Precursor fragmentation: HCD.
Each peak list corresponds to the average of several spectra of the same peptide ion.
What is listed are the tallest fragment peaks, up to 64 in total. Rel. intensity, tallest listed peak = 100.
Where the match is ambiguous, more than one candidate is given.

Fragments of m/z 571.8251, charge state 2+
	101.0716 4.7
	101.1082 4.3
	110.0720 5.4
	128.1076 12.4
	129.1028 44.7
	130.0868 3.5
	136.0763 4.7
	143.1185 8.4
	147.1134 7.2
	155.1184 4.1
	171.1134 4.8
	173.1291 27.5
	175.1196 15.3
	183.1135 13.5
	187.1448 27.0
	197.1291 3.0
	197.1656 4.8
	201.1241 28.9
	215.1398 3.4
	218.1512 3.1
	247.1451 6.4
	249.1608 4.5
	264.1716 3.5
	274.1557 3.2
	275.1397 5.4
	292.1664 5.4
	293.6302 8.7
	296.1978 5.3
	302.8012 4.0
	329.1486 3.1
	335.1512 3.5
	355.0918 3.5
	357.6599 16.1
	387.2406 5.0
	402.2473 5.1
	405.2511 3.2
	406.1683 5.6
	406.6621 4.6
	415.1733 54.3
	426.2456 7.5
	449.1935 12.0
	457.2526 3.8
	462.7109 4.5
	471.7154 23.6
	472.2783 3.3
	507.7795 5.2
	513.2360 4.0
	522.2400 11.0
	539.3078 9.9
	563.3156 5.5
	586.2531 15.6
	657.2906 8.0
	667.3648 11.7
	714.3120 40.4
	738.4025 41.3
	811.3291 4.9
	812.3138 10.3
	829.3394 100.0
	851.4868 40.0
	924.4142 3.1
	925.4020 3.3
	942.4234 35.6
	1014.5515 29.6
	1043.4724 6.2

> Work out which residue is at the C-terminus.
Residue: arginine (R).

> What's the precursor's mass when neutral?
1141.636 Da, obtained as 2 × (m/z − 1.00728).

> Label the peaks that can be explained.
175.12 y1, 402.25 y3, 539.31 y4, 667.36 y5, 738.40 y6, 851.49 y7, 426.25 y7++, 1014.55 y8, 507.78 y8++, 292.17 b2, 405.25 b3, 274.16 b2-H2O, 275.14 b2-NH3, 387.24 b3-H2O, 101.11 a1, 264.17 a2, 563.32 parent-NH3++, 101.07 immonium Q, 110.07 immonium H, 136.08 immonium Y

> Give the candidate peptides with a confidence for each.
KYIAQHNIR
Match confidence: 0.99
Could also be: none

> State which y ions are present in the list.
y1, y3, y4, y5, y6, y7 and y8.